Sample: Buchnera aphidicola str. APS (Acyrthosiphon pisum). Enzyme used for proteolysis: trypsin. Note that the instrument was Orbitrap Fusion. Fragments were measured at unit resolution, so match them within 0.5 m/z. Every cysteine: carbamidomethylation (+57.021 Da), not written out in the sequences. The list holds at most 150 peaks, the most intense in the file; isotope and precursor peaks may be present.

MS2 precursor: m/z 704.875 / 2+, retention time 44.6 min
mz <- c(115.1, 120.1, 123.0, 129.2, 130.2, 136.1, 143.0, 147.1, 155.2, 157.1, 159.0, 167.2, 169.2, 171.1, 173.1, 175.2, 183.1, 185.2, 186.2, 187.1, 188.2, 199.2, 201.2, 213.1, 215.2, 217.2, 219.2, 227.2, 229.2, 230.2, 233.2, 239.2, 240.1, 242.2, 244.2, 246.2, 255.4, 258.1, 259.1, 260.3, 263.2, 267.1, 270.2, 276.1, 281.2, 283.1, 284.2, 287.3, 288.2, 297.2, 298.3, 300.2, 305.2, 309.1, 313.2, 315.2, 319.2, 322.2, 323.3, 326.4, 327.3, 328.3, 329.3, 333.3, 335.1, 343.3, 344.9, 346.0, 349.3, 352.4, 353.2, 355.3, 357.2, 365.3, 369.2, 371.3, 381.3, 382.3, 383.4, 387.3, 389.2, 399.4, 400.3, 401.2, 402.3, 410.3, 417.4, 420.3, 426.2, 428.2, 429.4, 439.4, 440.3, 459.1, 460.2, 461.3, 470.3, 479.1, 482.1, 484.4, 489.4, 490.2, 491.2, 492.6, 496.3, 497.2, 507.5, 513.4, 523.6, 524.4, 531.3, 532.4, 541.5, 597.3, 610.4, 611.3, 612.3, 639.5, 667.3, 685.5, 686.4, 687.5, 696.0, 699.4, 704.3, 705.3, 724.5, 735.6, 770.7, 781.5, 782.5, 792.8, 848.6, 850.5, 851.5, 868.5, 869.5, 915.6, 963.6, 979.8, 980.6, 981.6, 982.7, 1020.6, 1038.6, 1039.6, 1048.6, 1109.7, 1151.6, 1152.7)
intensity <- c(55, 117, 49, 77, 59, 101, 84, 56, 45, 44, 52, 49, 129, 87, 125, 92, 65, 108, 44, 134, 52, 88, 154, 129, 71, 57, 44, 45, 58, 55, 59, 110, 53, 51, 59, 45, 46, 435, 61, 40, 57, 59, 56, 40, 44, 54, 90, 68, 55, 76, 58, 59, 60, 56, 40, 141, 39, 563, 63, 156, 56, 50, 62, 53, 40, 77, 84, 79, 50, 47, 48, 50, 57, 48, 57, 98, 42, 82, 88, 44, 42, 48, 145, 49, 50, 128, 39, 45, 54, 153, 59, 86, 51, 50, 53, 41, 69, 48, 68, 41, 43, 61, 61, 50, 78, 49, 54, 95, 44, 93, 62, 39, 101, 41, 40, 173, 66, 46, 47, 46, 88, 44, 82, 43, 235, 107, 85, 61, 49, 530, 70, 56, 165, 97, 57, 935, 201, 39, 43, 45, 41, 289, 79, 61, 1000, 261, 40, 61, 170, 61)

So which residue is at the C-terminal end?
Arginine, i.e. R.

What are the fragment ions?
y1: 175.2
y2: 322.2
y5: 611.3
y6: 724.5
y7: 781.5
y8: 868.5
y9: 981.6
y10: 1038.6
y11: 1151.6
b3: 258.1
b4: 371.3
b5: 428.2
b6: 541.5
b8: 685.5
y2-NH3: 305.2
y3-NH3: 420.3
y7-H2O(2+): 382.3
y8-H2O: 850.5
y10-H2O: 1020.6
b4-H2O: 353.2
b5-H2O: 410.3
b7-H2O: 610.4
a5: 400.3
a6: 513.4
y4 or b6-NH3: 524.4
p-H2O(2+): 696.0
Imm-F: 120.1
b5 isotope: 429.4
y5 isotope: 612.3
y7 isotope: 782.5
y8-H2O isotope: 851.5
y8 isotope: 869.5
y9 isotope: 982.7
y10 isotope: 1039.6
y11 isotope: 1152.7

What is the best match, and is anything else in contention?
  SGLLGLSGISSDFR - confident, 99%

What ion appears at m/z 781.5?
m/z 781.5 represents y7, namely the last 7 residues (GISSDFR), charge 1+.

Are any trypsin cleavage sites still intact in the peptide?
None.

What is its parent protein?
Acetate kinase (ackA, P57272), residues 277 to 290.

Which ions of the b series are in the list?
b3, b4, b5, b6 and b8.